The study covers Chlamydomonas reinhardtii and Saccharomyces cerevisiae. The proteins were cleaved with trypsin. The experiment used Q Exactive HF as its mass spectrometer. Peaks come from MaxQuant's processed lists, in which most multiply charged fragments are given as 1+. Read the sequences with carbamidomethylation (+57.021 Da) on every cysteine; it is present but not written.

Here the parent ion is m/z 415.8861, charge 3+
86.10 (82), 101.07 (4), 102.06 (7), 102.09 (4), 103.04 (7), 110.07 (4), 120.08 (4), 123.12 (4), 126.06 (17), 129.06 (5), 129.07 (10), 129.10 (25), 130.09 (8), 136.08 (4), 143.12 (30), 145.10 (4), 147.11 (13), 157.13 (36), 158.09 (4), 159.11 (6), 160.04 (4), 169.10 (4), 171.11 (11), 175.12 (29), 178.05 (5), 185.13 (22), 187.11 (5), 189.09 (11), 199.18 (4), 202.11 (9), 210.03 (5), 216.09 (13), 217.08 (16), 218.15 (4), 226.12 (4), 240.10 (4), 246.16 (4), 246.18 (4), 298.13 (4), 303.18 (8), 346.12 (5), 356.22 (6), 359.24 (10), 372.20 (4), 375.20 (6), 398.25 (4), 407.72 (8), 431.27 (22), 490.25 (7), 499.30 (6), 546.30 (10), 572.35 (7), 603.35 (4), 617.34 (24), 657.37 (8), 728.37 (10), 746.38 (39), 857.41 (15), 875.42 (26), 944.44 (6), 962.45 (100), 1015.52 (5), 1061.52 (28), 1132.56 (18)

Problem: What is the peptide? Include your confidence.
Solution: LAVSEEADKQR
Chance of being right: 99%

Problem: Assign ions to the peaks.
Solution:
86.10,L/I immonium
101.07,Q immonium
102.06,E immonium
143.12,int(AV-28)
157.13,a2
158.09,y1-17
171.11,int(AV)
175.12,y1
185.13,b2
189.09,int(SE-28)
217.08,int(SE)
303.18,y2
431.27,y3
546.30,y4
617.34,y5
728.37,y6-18
746.38,y6
857.41,y7-18
875.42,y7
944.44,y8-18
962.45,y8
1061.52,y9
1132.56,y10

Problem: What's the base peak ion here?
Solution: The ion at m/z 962.45 is y8, corresponding to the last 8 residues (SEEADKQR), charge 1+.

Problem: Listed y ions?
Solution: y1, y2, y3, y4, y5, y6, y7, y8, y9 and y10.

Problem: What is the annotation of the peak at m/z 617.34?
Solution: At m/z 617.34 the ion is y5, which denotes the last 5 residues (ADKQR), charge 1+.

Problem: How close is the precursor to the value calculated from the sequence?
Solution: By calculation the m/z is 415.8860, which means an error of +0.3 ppm.